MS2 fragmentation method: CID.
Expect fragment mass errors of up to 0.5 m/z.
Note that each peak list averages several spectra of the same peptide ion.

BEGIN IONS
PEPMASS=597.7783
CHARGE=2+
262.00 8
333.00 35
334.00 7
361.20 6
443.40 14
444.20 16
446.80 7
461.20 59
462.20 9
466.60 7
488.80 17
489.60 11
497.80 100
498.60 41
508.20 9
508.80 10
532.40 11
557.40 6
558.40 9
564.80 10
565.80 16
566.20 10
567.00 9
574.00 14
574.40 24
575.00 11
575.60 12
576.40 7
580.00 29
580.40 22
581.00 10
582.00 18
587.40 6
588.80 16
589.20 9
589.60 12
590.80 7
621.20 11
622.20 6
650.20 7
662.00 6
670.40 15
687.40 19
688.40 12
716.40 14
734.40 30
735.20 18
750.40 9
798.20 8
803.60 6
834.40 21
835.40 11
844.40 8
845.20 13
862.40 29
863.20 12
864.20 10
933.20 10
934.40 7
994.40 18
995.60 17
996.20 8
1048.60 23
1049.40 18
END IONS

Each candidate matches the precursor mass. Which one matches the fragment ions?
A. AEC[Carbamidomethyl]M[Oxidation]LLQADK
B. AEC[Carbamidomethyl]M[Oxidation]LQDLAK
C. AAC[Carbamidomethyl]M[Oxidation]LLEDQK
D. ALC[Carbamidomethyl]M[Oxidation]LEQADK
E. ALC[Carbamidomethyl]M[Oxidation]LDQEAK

The answer is A, AEC[Carbamidomethyl]M[Oxidation]LLQADK. The b and y ion matches total 15 for A, 10 for B, 2 for C, 7 for D and 1 for E.

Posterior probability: 0.99
Peaks accounted for:
| m/z | ion |
|---|---|
| 497.80 | y8++ |
| 461.20 | y4 |
| 333.00 | y3 or a3 |
| 734.40 | b6 |
| 862.40 | b7 |
| 574.40 | y5 |
| 1048.60 | b9 |
| 834.40 | y7 |
| 687.40 | y6 |
| 1049.40 | b9 13C |
| 994.40 | y8 |
| 444.20 | y4-NH3 |
| 588.80 | parent-H2O++ |
| 670.40 | y6-NH3 |
| 621.20 | b5 |
| 835.40 | y7 13C |
| 933.20 | b8 |
| 462.20 | y4 13C |
| 508.20 | b4 |
| 262.00 | y2 |
| 844.40 | b7-H2O |
| 622.20 | b5 13C |
| 361.20 | b3 |
| 557.40 | y5-NH3 |